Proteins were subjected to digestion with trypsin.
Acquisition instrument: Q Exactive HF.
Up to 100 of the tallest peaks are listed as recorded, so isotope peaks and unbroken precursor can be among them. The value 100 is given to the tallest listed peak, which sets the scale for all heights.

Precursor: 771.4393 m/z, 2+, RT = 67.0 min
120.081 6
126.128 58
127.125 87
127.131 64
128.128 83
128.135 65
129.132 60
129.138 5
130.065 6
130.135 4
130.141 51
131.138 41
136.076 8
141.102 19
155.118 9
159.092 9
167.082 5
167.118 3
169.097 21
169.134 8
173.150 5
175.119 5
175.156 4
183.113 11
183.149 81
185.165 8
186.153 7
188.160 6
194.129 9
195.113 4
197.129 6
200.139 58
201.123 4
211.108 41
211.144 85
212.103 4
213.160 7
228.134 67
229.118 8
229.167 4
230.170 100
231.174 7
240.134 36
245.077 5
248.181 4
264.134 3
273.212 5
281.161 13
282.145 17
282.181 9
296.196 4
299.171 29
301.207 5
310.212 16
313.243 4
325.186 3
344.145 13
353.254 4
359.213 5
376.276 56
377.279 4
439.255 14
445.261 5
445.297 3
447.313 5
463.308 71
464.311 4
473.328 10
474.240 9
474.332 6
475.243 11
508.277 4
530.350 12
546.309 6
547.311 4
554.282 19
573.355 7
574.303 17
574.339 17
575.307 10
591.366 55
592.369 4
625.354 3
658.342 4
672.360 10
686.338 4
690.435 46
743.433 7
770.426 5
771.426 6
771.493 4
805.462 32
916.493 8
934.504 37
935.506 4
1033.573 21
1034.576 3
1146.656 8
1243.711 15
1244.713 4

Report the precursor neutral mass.
1540.864 Da, the result of (m/z minus 1.00728) times 2.

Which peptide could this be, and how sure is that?
NLAPLVEDVQSK(+229.16) [99%]

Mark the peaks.
126.128 -> reporter | 127.125 -> reporter | 127.131 -> reporter | 128.128 -> reporter | 128.135 -> reporter | 129.132 -> reporter | 129.138 -> reporter | 130.135 -> reporter | 130.141 -> reporter | 131.138 -> reporter | 141.102 -> internal AP-CO | 169.097 -> internal AP | 183.149 -> internal PL-CO | 185.165 -> internal LV-CO | 200.139 -> a_2 | 201.123 -> internal VE-CO | 211.108 -> b_2-NH3 | 211.144 -> internal PL | 213.160 -> internal LV | 228.134 -> b_2 | 229.118 -> internal VE | 230.170 -> tag ion | 231.174 -> tag ion M+1 | 245.077 -> internal ED | 281.161 -> b_3-H2O | 282.145 -> b_3-NH3 | 282.181 -> internal LAP | 299.171 -> b_3 | 310.212 -> internal PLV | 344.145 -> internal VED | 376.276 -> y_1 | 377.279 -> y_1 M+1 | 439.255 -> internal PLVE | 445.297 -> y_2-H2O | 463.308 -> y_2 | 464.311 -> y_2 M+1 | 554.282 -> internal PLVED | 573.355 -> y_3-H2O | 574.339 -> y_3-NH3 | 591.366 -> y_3 | 592.369 -> y_3 M+1 | 690.435 -> y_4 | 805.462 -> y_5 | 916.493 -> y_6-H2O | 934.504 -> y_6 | 935.506 -> y_6 M+1 | 1033.573 -> y_7 | 1034.576 -> y_7 M+1 | 1146.656 -> y_8 | 1243.711 -> y_9 | 1244.713 -> y_9 M+1

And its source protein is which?
Apolipoprotein A-IV (Apoa4, P06728), residues 266 to 277.

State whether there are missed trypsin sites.
Missed sites: 0.

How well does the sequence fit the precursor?
Against the calculated m/z of 771.4405, the error is -1.5 ppm.